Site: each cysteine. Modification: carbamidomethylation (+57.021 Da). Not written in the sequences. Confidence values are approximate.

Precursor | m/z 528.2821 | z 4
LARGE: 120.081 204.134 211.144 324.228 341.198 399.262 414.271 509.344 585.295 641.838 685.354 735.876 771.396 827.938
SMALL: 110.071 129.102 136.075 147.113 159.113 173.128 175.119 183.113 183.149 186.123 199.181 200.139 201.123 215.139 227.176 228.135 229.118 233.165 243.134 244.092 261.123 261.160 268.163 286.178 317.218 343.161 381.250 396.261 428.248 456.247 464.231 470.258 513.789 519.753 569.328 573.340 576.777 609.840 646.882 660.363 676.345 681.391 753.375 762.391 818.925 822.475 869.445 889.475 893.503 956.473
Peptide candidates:
1. VENLLATSLLEMDHNRVR 99%
Mods: none
Calculated monoisotopic mass: 2109.1001 Da
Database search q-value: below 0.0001
Source protein: Rho GTPase-activating protein 5 (Arhgap5, P97393)
Protein positions: 568-585
Measured neutral mass: 2109.099 Da
Explained peaks: 585.295 y9(2+); 771.396 y13(2+); 685.354 y11(2+); 341.198 y5(2+); 641.838 y10(2+); 399.262 LLAT internal; 735.876 y12(2+); 827.938 y14(2+); 201.123 a2; 762.391 y13-H2O(2+); 464.231 y7(2+); 229.118 b2; 343.161 b3; 456.247 b4; 175.119 y1; 681.391 y5; 818.925 y14-H2O(2+); 110.071 immonium H; 519.753 y8-H2O(2+); 576.777 y9-NH3(2+); 569.328 b5; 268.163 LAT-H2O internal; 676.345 y11-H2O(2+); 286.178 LAT internal; 470.258 ENLL internal; 428.248 a4

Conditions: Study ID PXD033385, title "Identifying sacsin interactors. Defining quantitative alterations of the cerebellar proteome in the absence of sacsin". The study's record names Homo sapiens and Mus musculus. Experimental condition: strain: C57BL/6; material: cerebellum; genotype: wild type; extract: whole tissue lysate (8 M urea); method: Orbitrap Exploris 480. Protease used: trypsin. Dissociation method: HCD.